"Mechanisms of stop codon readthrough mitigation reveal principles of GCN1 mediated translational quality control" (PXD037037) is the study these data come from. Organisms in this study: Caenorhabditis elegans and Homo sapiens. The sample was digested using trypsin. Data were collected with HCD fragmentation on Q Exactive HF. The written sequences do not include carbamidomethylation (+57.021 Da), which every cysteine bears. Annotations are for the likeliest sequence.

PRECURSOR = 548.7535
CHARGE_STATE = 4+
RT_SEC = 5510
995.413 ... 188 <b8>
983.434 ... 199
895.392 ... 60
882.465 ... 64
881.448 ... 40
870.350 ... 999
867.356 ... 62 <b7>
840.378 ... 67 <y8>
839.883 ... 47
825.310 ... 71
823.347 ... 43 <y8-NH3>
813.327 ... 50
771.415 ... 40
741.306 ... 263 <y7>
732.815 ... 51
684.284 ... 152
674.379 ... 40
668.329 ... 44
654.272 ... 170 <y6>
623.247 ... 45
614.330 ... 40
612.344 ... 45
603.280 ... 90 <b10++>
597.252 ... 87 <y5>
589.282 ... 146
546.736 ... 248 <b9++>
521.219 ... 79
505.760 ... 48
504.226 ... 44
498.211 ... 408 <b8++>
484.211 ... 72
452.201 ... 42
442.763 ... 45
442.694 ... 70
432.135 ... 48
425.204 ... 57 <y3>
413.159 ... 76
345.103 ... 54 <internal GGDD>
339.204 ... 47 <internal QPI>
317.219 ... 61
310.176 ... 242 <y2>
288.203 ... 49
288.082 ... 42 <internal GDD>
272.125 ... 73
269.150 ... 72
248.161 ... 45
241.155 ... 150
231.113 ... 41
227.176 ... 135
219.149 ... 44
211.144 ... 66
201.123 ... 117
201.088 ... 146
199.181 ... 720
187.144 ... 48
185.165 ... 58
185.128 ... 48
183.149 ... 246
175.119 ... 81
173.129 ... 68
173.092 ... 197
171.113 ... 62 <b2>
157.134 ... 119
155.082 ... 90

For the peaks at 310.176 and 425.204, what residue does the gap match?
Observed difference: 115.028. Matching residue: aspartate (D). Residue mass: 115.027.

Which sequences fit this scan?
{"GICFHHDQPIFVSGGDDYK": 0.99}

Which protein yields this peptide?
Coatomer subunit alpha (copa-1, Q9N4H7, Caenorhabditis elegans), residues 58 to 76.